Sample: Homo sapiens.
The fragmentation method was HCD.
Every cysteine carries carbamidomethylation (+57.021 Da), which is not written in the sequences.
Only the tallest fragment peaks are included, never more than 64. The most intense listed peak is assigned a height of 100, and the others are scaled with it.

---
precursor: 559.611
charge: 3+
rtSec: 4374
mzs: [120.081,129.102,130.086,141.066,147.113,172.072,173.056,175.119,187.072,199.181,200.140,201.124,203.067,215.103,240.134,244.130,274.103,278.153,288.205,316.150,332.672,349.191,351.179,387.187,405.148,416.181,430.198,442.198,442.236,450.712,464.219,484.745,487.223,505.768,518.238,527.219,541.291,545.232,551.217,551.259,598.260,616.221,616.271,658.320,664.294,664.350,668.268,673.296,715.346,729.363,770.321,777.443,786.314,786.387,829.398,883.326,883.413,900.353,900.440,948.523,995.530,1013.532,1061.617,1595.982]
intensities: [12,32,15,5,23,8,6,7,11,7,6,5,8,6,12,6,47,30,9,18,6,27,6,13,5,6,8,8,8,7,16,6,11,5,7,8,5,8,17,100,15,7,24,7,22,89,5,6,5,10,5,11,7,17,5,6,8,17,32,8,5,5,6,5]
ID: AN[Deamidated]GDKEIGNIISDAMK, 99%
Modified residues: deamidation on N2
Elemental formula: C69H117N19O27S
Explained intensity: 43%
Bond coverage: 9 of 15
Source protein: 60 kDa heat shock protein, mitochondrial (HSPD1, P10809)
Protein's organism: Homo sapiens
Order not fixed by the main ion series: A1-N2, G3-K5, E6-N9
Assigned peaks: 147.113 y1, 278.153 y2, 349.191 y3, 464.219 y4, 551.259 y5, 332.672 y6^2+, 187.072 b2, 487.223 b5, 450.712 b9^2+, 129.102 y1-H2O, 130.086 y1-NH3, 442.198 b9-NH3^2+, 274.103 internal SDA, 316.150 internal ISD, 387.187 internal ISDA, 405.148 internal SDAM, 416.181 internal N[Deamidated]GDK